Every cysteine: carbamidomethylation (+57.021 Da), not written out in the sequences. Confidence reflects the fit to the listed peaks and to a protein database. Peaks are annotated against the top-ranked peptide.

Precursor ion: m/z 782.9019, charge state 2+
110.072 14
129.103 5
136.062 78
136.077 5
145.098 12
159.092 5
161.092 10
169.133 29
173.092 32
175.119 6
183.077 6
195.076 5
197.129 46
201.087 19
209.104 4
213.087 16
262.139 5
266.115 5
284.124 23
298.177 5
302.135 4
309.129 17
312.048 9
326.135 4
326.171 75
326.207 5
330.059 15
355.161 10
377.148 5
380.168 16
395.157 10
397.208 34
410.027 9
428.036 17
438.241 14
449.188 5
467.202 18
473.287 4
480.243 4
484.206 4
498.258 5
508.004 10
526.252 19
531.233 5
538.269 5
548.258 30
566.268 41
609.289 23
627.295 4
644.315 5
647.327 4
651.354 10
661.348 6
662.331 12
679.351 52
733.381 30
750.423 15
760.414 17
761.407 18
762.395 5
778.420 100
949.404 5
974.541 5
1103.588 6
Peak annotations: 161.09 [y2 +AA], 262.14 [y3 +T], 309.13 [b3 +GNH], 380.17 [b4 +A], 467.20 [b5 +S], 566.27 [b6 +V], 679.35 [b7 +I], 778.42 [b8 +V], 438.24 [b9(2+) +P], 974.54 [b10 +V], 1103.59 [b11 +E], 449.19 [b5-H2O], 548.26 [b6-H2O], 661.35 [b7-H2O], 662.33 [b7-NH3], 760.41 [b8-H2O], 651.35 [a7], 750.42 [a8], 284.12 [internal AET-H2O], 302.14 [internal AET], 326.17 [internal PVE], 397.21 [internal PVEA], 526.25 [internal PVEAE], 627.30 [internal PVEAET], 110.07 [Imm-H]
Leading candidate: GNHASVIVPVEAETAA
Estimated probability: 0.99
Modified residues: none; Monoisotopic mass: 1563.7893 Da; Precursor mass error: -0.0 ppm; Matched intensity: 53%; Cleavages seen: 11 of 15; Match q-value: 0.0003; Protein: Cold shock-like protein CspD (cspD, A6T6X8); Residues: 58-73

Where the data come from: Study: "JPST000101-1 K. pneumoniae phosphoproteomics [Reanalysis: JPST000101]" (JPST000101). Sample source (organism): Klebsiella pneumoniae. For digestion, trypsin was used. MS/MS acquired on TripleTOF 5600.